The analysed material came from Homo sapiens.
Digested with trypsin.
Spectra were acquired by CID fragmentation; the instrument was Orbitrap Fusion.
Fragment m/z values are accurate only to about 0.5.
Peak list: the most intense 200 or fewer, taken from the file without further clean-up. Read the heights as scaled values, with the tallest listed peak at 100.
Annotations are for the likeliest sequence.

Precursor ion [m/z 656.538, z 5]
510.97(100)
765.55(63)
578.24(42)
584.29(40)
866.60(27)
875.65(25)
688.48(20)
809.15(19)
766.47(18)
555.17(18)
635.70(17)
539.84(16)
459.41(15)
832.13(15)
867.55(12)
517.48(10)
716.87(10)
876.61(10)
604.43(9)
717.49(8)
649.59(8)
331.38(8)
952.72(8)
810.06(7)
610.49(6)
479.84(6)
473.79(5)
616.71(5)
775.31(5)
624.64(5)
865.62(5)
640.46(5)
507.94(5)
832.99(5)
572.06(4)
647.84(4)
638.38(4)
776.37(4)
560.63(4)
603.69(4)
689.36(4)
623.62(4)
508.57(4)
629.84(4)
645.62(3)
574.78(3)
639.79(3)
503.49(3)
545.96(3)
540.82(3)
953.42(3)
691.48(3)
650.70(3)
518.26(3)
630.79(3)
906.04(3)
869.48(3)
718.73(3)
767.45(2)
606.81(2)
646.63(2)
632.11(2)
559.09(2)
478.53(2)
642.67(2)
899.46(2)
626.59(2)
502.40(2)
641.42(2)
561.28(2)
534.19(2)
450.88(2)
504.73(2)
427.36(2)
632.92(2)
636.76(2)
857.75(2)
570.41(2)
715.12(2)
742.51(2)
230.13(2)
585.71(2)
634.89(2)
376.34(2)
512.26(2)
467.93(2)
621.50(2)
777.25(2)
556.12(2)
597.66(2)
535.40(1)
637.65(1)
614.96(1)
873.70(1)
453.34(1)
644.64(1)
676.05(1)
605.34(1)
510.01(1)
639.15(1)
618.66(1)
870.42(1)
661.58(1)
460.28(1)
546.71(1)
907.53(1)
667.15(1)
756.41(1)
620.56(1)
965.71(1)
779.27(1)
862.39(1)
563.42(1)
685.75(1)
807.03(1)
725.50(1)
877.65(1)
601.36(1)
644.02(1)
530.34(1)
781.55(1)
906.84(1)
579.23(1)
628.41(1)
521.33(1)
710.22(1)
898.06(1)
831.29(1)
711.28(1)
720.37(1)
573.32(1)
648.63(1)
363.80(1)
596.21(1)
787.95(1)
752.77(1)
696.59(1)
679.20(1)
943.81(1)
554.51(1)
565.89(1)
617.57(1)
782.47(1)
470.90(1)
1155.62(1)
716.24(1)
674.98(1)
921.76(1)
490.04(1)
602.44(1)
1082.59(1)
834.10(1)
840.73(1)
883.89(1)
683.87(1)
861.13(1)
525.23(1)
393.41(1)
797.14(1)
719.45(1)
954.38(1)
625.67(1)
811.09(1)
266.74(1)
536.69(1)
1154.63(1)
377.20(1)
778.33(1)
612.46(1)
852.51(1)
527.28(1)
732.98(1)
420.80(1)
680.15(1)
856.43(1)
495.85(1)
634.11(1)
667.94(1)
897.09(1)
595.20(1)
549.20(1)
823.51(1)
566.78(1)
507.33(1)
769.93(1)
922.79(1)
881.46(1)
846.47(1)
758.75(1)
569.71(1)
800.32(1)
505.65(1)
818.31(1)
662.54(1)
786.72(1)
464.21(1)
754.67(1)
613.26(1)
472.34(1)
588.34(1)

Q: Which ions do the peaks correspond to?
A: y3^2 +ERK[TMT6plex] (331.38); y9^2 (604.43); y11^2 +PA (688.48); y12^2 +G (716.87); y13^2 +P (765.55); y13^3 (510.97); y14^2 +S (809.15); y14^3 (539.84); y15^2 +L (865.62); b13^2 (832.13); b13^3 (555.17); b14^2 +S (875.65); b14^3 (584.29); b16^2 +PG (952.72); b16^3 (635.70); b14-H2O^2 (866.60); b14-H2O^3 (578.24)

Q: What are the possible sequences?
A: [TMT6plex]-NMLHQSNAHSSILSPGPASDASADERK[TMT6plex]
Confidence in the match: 99%

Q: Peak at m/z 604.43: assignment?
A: Ion: y9^2. m/z: 604.43. Corresponds to the last 9 residues (SDASADERK), charge 2+.